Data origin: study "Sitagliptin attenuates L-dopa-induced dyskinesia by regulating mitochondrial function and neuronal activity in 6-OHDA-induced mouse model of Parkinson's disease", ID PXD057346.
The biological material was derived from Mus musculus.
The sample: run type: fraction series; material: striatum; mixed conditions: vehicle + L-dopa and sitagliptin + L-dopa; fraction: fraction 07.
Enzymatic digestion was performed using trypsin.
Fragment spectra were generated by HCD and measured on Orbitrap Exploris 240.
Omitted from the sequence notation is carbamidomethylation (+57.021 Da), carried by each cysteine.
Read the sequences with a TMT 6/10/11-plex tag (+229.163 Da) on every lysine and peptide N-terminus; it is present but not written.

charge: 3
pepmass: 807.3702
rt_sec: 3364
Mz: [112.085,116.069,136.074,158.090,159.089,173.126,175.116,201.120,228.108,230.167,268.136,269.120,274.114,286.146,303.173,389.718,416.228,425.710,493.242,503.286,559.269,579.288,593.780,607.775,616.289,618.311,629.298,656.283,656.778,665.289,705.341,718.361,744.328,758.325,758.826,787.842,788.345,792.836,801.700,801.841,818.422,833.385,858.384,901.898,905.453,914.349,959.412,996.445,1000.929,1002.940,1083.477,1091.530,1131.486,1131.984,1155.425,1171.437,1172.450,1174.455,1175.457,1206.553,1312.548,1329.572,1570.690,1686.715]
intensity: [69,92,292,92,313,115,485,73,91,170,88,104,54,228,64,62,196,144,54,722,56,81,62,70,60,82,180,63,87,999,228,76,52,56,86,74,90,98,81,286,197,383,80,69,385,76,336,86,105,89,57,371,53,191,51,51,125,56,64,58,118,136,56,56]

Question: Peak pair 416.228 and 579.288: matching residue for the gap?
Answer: The two peaks differ by 163.060; this matches tyrosine (Y), residue mass 163.063.

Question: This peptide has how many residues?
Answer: It contains 18 residues.

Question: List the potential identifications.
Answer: GEYRDYSNDWSLSDTVQR
Match probability: 99%
Other possibilities: none close

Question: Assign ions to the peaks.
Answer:
y1 +R 175.116
y2 +Q 303.173
y4 +TV 503.286
y5 +D 618.311
y6 +S 705.341
y7 +L 818.422
y8 +S 905.453
y9 +W 1091.530
y10 +D 1206.553
y13 +YSN 1570.690
y16++ +YRD 1002.940
b2 +GE 416.228
b3 +Y 579.288
b5++ +RD 425.710
b8++ +YSN 607.775
b9 +D 1329.572
b9++ 665.289
b10++ +W 758.325
b11++ +S 801.841
b12++ +L 858.384
b13++ +S 901.898
b14++ +D 959.412
y1-NH3 158.090
y2-NH3 286.146
b4-NH3 718.361
b5-NH3 833.385
b6-NH3 996.445
b7-NH3 1083.477
b9-NH3 1312.548
b9-H2O++ 656.283
b9-NH3++ 656.778
b11-H2O++ 792.836
b15-H2O++ 1000.929
parent-NH3+++ 801.700
internal SL-CO 173.126
internal SL 201.120
internal WS 274.114
imm(R-NH3) 112.085
imm(Y) 136.074
imm(W) 159.089
cleaved tag 230.167
b10++ isotope 758.826

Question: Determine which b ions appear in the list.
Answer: b2, b3, b5, b8, b9, b10, b11, b12, b13 and b14.

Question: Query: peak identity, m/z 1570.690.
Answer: The ion y13 accounts for m/z 1570.690: the last 13 residues (YSNDWSLSDTVQR), charge 1+.